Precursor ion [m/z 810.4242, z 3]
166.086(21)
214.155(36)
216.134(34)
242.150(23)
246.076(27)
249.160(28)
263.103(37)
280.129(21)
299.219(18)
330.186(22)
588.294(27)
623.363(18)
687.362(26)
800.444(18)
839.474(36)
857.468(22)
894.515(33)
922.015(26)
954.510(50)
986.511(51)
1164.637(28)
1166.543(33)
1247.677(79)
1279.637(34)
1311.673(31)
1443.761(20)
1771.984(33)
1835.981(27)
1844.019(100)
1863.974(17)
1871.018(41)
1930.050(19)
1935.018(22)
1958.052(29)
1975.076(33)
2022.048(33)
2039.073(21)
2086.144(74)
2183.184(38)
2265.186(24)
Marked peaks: 166.09 = y(1) +F, 280.13 = y(2) +N, 1443.76 = y(13), 588.29 = b(5), 687.36 = b(6) +V, 800.44 = b(7) +I, 857.47 = b(8) +G, 986.51 = b(9) +E, 1311.67 = b(12) +PID, 1863.97 = b(17), 1935.02 = b(18) +A, 2022.05 = b(19) +S, 263.10 = y(2)-NH3, 623.36 = b(6)-CH4SO, 1247.68 = b(12)-CH4SO, 1871.02 = b(18)-CH4SO, 1958.05 = b(19)-CH4SO, 2086.14 = b(20)-CH4SO, 299.22 = a(3), 1835.98 = a(17)
Likeliest peptide: GRIM[+15.9949]NVIGEPIDERGPIASKNF [99%]
Chemical formula: C105H173N31O33S
Calculated mass: 2428.2533 Da
Intensity explained: 48%
Bonds covered: 11 of 21
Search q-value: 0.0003
Protein's organism: Caenorhabditis elegans
Precursor neutral mass: 2428.251 Da
Residues whose order the peaks leave open: G1-N5, P10-D12, E13-I17

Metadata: Species of origin: Caenorhabditis elegans. Experimental condition: strain: syp-4::ha(ie29); gfp::cosa-1(meIs8); genotype: HA-tagged SYP-4, GFP-tagged COSA-1; material: meiotic nuclei from germline; time: young adult (48 hours after L1); medium: peptone-enriched nematode growth medium with E. coli OP50; treatment: bait: anti-HA antibody (SYP-4::HA); extract: anti-HA immunoprecipitation, in-gel digestion. Enzymatic digestion was performed using chymotrypsin.